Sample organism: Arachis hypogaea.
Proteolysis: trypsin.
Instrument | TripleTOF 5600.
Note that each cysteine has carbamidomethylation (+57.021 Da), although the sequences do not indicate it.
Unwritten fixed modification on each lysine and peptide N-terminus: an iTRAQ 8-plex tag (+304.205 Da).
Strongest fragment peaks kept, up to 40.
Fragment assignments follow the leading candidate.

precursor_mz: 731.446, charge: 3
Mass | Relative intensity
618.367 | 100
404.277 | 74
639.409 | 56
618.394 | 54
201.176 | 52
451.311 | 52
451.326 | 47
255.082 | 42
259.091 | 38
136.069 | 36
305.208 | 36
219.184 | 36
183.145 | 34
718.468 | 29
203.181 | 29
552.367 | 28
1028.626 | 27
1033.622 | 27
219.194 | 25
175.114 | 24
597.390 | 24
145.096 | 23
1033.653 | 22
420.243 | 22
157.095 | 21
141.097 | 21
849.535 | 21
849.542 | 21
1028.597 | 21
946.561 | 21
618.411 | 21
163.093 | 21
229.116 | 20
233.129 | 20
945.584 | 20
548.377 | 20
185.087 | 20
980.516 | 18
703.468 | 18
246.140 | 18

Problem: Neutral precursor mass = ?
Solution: The calculation (m/z − 1.00728) × 3 returns 2191.316 Da.

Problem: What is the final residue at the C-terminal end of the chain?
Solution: Lysine, symbol K.

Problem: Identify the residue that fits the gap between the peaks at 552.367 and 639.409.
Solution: That is a gap of 87.042, so it matches serine (S) (residue mass 87.032).

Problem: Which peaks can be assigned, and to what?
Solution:
y1: 451.311
y2: 552.367
y3: 639.409
y5: 849.535
y7: 1033.622
b1: 404.277
b3: 618.367
b7-H2O: 1028.597

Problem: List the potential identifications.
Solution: VVDLVDTLPSPLSTK
Probability: 0.99

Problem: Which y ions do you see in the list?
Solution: y1, y2, y3, y5 and y7.

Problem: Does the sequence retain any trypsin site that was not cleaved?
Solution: No.

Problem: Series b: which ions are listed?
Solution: b1 and b3.

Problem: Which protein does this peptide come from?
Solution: Glutamate decarboxylase (Ahy_A05g022651, A0A445D168), residues 443 to 457.